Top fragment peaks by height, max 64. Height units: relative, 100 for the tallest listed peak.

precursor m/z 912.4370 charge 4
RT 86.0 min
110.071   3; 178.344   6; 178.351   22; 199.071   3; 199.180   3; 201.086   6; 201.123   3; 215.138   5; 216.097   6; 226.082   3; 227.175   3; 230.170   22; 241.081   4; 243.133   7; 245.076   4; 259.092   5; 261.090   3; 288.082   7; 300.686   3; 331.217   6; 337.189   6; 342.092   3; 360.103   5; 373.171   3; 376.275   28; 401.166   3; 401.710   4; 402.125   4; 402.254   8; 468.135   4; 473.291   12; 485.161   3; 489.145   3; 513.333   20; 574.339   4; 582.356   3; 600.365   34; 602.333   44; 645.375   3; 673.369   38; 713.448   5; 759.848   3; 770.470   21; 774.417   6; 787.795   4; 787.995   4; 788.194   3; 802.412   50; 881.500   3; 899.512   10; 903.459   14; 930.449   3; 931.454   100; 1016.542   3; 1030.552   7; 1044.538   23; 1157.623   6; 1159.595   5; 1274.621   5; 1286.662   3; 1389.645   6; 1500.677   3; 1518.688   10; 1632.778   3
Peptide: [TMT6plex]-TAAEAEEILENTNGDDLIEDDEMEGISHK[TMT6plex]
Confidence in the match: confident
Not ruled out: none in contention
Elemental formula: C146[13C]8H246N36[15N]2O61S
Calculated mass: 3645.7245 Da
Cleavages seen: 22 of 28
From protein: HEAT repeat-containing protein 3 (HEATR3, Q7Z4Q2)
Neutral mass: 3645.719 Da
Residues whose order the peaks leave open: N11-D15, D16-I18
Fragment annotation:
110.071   3 immonium H; 178.344   6 ?; 178.351   22 ?; 199.071   3 ?; 199.180   3 int IL-CO; 201.086   6 int AE; 201.123   3 int IS; 215.138   5 int EI-CO; 216.097   6 int NT; 226.082   3 ?; 227.175   3 int IL; 230.170   22 tag ion; 241.081   4 int EE-H2O; 243.133   7 int EI; 245.076   4 int ED; 259.092   5 int EE; 261.090   3 int EM; 288.082   7 int GDD; 300.686   3 y3++; 331.217   6 b1; 337.189   6 ?; 342.092   3 int EDD-H2O; 360.103   5 int EDD; 373.171   3 ?; 376.275   28 y1; 401.166   3 int AEAE; 401.710   4 ?; 402.125   4 int NGDD; 402.254   8 b2; 468.135   4 ?; 473.291   12 b3; 485.161   3 ?; 489.145   3 int EDDE; 513.333   20 y2; 574.339   4 a4; 582.356   3 y3-H2O; 600.365   34 y3; 602.333   44 b4; 645.375   3 a5; 673.369   38 b5; 713.448   5 y4; 759.848   3 y11++; 770.470   21 y5; 774.417   6 a6; 787.795   4 ?; 787.995   4 ?; 788.194   3 ?; 802.412   50 b6; 881.500   3 y6-H2O; 899.512   10 y6; 903.459   14 a7; 930.449   3 y14++; 931.454   100 b7; 1016.542   3 a8; 1030.552   7 y7; 1044.538   23 b8; 1157.623   6 b9; 1159.595   5 y8; 1274.621   5 y9; 1286.662   3 b10; 1389.645   6 y10; 1500.677   3 y11-H2O; 1518.688   10 y11; 1632.778   3 ?

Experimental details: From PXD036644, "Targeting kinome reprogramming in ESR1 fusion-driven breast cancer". Species in the dataset: Homo sapiens and Mus musculus. Sample details: material: patient-derived xenograft tumor; clinical group: ER-positive breast cancer; fraction: 04. For digestion, trypsin was used. Fragmentation by HCD; spectra measured on LTQ Orbitrap.